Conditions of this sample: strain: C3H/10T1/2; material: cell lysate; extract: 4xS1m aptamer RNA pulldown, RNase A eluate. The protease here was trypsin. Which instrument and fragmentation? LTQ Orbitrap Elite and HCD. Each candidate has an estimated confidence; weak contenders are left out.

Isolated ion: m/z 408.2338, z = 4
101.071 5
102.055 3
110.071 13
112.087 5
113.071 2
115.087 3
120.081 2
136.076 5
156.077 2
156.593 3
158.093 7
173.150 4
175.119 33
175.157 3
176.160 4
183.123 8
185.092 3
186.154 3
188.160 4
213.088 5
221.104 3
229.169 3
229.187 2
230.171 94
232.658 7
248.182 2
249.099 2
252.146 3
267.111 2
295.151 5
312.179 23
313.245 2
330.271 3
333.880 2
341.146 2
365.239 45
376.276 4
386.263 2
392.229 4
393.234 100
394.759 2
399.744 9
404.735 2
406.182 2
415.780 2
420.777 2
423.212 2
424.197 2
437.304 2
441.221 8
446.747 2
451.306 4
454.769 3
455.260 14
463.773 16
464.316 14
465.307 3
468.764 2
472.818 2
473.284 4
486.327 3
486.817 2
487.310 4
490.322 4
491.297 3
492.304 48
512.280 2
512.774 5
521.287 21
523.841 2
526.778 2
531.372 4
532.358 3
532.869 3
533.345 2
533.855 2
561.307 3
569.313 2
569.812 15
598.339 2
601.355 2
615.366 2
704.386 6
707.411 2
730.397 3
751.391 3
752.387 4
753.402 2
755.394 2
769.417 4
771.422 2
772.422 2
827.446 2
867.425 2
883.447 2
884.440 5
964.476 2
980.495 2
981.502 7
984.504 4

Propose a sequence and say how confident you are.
{"(+229.16)-YVPDQK(+229.16)EHR": "99%"}

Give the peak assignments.
101.071: immonium Q, 102.055: immonium E, 110.071: immonium H, 112.087: immonium R-NH3, 136.076: immonium Y, 156.593: y2^2+, 158.093: y1-NH3, 175.119: y1, 185.092: int. PD-CO, 213.088: int. PD, 230.171: tag ion, 249.099: int. EH-H2O, 267.111: int. EH, 295.151: y2-NH3, 312.179: y2, 341.146: int. PDQ, 365.239: a1, 393.234: b1, 399.744: y4^2+, 423.212: y3-H2O, 424.197: y3-NH3, 441.221: y3, 454.769: y5-H2O^2+, 455.260: y5-NH3^2+, 463.773: y5^2+, 486.327: int. QK(+229.16), 487.310: int. K(+229.16)E, 492.304: b2, 512.280: y6-H2O^2+, 512.774: y6-NH3^2+, 521.287: y6^2+, 569.812: y7^2+, 601.355: int. DQK(+229.16), 615.366: int. QK(+229.16)E, 704.386: b4, 730.397: int. DQK(+229.16)E, 827.446: int. PDQK(+229.16)E

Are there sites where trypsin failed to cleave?
Missed cleavage count: 1; located after K6.